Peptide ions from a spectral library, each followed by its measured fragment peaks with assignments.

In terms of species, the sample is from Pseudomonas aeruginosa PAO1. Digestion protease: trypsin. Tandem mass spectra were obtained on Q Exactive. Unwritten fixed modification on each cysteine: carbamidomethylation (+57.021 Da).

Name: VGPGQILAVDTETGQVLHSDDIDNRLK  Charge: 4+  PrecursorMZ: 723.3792
157.133 13
169.134 13
175.119 21
183.149 18
186.088 16 int GQ
187.107 37 int VD-CO
199.071 16
199.179 15 int IL-CO
203.102 20
215.102 21 int VD
217.136 32
227.175 14 int IL
233.163 15
245.131 55
283.139 66 int PGQ
290.132 40
312.177 41
328.114 16
340.161 33 int GPGQ
374.210 17
386.202 16 int TGQV
396.224 39 int PGQI
439.229 15 b_5
530.340 54 y_4
535.290 16 b_6-NH3
544.278 48
544.783 51
552.314 21 b_6
606.799 56 y_10++
644.370 15
645.369 38 y_5
663.341 42 y_11++
677.301 14
680.333 16
712.880 18 y_12++
736.438 67 b_8
737.428 13
757.452 14
758.452 39 y_6
805.417 52 y_14++
805.910 69
835.499 42 b_9
855.944 100 y_15++
873.470 17 y_7
874.460 16
877.419 14
911.458 37 y_16-H2O++
920.462 19 y_16++
920.967 31 y_16++ isotope
945.466 15
971.486 34 y_8-NH3
1001.531 21
1002.500 14
1019.999 19 y_18-NH3++
1028.507 58 y_18++
1072.558 14
1073.569 17
1075.535 69 y_9
1078.539 37
1084.513 13
1087.546 65
1130.620 71
1212.596 60 y_10
1325.678 49 y_11
Confidence in the match: confident, 99%

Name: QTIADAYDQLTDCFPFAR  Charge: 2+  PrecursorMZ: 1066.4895
175.119 14 y_1
185.093 6
187.143 8 int TI-CO
202.119 8 a_2
212.103 43 b_2-H2O
213.088 7 b_2-NH3
215.138 10 int TI
230.113 32 b_2
246.156 8 y_2
280.166 10
283.140 7
298.175 7
300.154 24 int IAD
308.160 31
325.186 47 b_3-H2O
326.172 34 b_3-NH3
343.197 14 b_3
396.222 12 b_4-H2O
397.207 25 b_4-NH3
440.213 8
473.253 9 y_4-NH3
490.275 100 y_4
511.251 38 b_5-H2O
512.234 39 b_5-NH3
582.285 9 b_6-H2O
583.275 13 b_6-NH3
637.348 24 y_5
716.074 10
745.367 9
797.372 67 y_6
912.402 32 y_7
1013.445 79 y_8
1048.496 11
1057.990 30 p-NH3++
1126.542 48 y_9
1237.549 27 y_10-NH3
1254.603 47 y_10
1255.585 34
1369.619 78 y_11
1370.605 57
1532.687 56 y_12
1533.697 71 y_12 isotope
1603.711 39 y_13
1604.709 54 y_13 isotope
1718.744 42 y_14
1789.812 43 y_15
1790.792 55
1791.770 33
Confidence in the match: confident, 99%

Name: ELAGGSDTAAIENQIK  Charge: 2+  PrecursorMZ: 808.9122
186.087 6 int AGG
197.128 19
201.123 5
215.139 100 a_2
225.123 17 b_2-H2O
243.110 11 int NQ
243.133 68 b_2
244.093 6 int EN
260.197 6 y_2
268.165 5
284.124 20
288.120 5 int DTA
296.160 29 b_3-H2O
299.100 6
317.110 8 int GGSD
341.146 8
353.181 11 b_4-H2O
354.138 6 int ENQ-H2O
372.151 9 int ENQ
382.210 8
388.144 10
400.146 6
410.205 6 b_5-H2O
460.218 26
471.182 6
488.215 10
502.296 42 y_4
542.215 7
556.273 7
560.230 7
614.316 7 y_5-NH3
631.343 56 y_5
694.837 31
713.300 13 b_8-H2O
744.425 35 y_6
815.463 63 y_7
886.497 49 y_8
901.455 63
987.533 34 y_9
1102.571 28 y_10
1189.619 10 y_11
1246.620 15 y_12
1303.646 43 y_13
1374.696 32 y_14
1389.679 9
Confidence in the match: confident, 99%

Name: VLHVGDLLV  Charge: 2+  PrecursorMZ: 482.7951
159.092 4
164.118 3
175.119 7
185.164 4 a_2
185.383 3
209.139 7 int HV-CO
227.175 5 int LL
231.170 22 y_2
237.134 18 int HV
239.346 3
251.151 6 int LH
277.850 4
290.130 13
345.203 6
350.218 84 b_3
378.213 4
403.786 4
407.816 18
409.181 24 int HVGD
421.290 5 a_4
425.828 32
443.838 18
449.285 29 b_4
463.804 12
506.308 4 b_5
522.265 23
603.318 7 b_6-H2O
607.351 5
621.334 93 b_6
635.347 19
640.415 5
663.352 6
706.423 39 a_7
734.417 100 b_7
748.438 7
819.505 6 a_8
847.492 7 b_8
Confidence in the match: confident, 98%